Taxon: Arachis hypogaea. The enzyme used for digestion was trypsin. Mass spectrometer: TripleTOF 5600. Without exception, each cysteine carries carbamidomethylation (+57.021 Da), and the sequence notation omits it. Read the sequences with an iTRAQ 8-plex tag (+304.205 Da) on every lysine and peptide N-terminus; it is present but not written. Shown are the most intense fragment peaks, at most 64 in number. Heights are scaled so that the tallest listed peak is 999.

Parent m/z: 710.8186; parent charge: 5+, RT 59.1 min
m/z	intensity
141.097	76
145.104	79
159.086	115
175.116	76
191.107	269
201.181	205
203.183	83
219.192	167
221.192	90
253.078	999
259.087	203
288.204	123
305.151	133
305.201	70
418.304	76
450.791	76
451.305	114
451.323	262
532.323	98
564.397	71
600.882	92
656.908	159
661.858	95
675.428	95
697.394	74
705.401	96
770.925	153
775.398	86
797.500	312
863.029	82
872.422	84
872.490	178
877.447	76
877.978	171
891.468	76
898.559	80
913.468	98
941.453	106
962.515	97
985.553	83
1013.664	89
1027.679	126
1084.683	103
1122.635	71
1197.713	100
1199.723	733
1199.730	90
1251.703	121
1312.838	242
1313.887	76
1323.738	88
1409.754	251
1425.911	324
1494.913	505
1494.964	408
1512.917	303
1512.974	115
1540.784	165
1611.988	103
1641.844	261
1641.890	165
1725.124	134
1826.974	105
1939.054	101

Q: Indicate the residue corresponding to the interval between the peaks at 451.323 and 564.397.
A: The residue matching the gap of 113.074 is leucine or isoleucine (L/I), residue mass 113.084.

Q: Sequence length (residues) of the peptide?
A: Its length is 24 residues.

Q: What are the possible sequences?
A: {"KYLADILSVLALTMSAEGERESLK": 0.99}

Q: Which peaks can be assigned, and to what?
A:
* 451.323 = y1+
* 564.397 = y2+
* 1122.635 = y7+
* 1251.703 = y8+
* 661.858 = y9++
* 1409.754 = y10+
* 1540.784 = y11+
* 1641.844 = y12+
* 877.978 = y13++
* 913.468 = y14++
* 1939.054 = y15+
* 450.791 = b2++
* 1013.664 = b3+
* 1084.683 = b4+
* 1199.723 = b5+
* 656.908 = b6++
* 1425.911 = b7+
* 1512.917 = b8+
* 1611.988 = b9+
* 863.029 = b10++
* 898.559 = b11++
* 1494.913 = b8-H2O+
* 797.500 = b9-H2O++

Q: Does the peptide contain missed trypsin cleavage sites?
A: 2 in total, after K1 and R20.

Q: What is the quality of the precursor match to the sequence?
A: theoretical_mz=710.8124; error=+8.7 ppm.

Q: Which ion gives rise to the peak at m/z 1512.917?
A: That peak, m/z 1512.917, is b8+: the first 8 residues (KYLADILS), charge 1+.

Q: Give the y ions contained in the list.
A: y1, y2, y7, y8, y9, y10, y11, y12, y13, y14 and y15.